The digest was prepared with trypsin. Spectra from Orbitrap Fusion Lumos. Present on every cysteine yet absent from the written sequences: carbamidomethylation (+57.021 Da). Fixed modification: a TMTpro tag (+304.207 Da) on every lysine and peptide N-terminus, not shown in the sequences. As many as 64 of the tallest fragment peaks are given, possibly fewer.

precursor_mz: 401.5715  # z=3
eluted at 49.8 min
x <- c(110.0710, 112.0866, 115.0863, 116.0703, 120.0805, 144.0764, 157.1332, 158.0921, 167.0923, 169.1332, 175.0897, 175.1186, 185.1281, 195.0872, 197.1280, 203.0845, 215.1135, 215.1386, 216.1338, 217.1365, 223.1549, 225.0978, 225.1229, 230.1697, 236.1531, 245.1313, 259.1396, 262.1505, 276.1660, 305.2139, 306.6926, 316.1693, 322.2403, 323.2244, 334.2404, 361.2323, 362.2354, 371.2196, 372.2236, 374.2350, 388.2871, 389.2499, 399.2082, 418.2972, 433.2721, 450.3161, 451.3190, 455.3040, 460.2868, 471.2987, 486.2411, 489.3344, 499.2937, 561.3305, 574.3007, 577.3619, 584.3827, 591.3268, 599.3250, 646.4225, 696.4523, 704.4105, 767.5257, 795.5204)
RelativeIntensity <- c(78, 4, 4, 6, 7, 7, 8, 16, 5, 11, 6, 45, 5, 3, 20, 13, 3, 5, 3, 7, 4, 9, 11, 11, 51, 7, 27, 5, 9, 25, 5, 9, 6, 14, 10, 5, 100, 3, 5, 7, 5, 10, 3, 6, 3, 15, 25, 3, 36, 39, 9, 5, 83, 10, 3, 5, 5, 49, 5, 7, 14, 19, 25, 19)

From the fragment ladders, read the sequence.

The precursor ion at m/z 401.5715 carries charge 3+, so its neutral mass is 1201.693 Da.

y ions read from the C-terminal end; the starting point is water plus a proton (19.018):
y1 175.1186: +156.1008 = R
y2 276.1660: +101.0474 = T
y3 389.2499: +113.0839 = L/I
y4 460.2868: +71.0369 = A
y5 591.3268: +131.0400 = M
y6 704.4105: +113.0837 = L/I
From: last y ion; to: whole peptide (MH+); difference: 498.29 = a gap that may be G + H, after taking off the terminal +304.21 (this step gives no order)

b series, reading in from the N-terminus, initial value a proton (1.007):
b1 362.2354: +361.2281 = G with the terminal +304.21
b2 499.2937: +137.0583 = H

Match = GHLMAITR, mass (calc.) = 1201.693 Da. These steps cannot tell L from I.

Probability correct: 0.99
Fragment assignments: 110.0710 Imm-H, 112.0866 Imm-R-NH3, 157.1332 internal AI-CO, 158.0921 y1-NH3+, 175.0897 internal MA-CO, 175.1186 y1+, 185.1281 internal AI, 197.1280 internal IT-H2O, 203.0845 internal MA, 215.1386 internal IT, 217.1365 internal LM-CO, 245.1313 internal LM, 259.1396 y2-NH3+, 276.1660 y2+, 305.2139 intact tag, 306.6926 b3++, 316.1693 internal LMA, 334.2404 a1+, 362.2354 b1+, 372.2236 y3-NH3+, 389.2499 y3+, 460.2868 y4+, 471.2987 a2+, 499.2937 b2+, 574.3007 y5-NH3+, 584.3827 a3+, 591.3268 y5+, 704.4105 y6+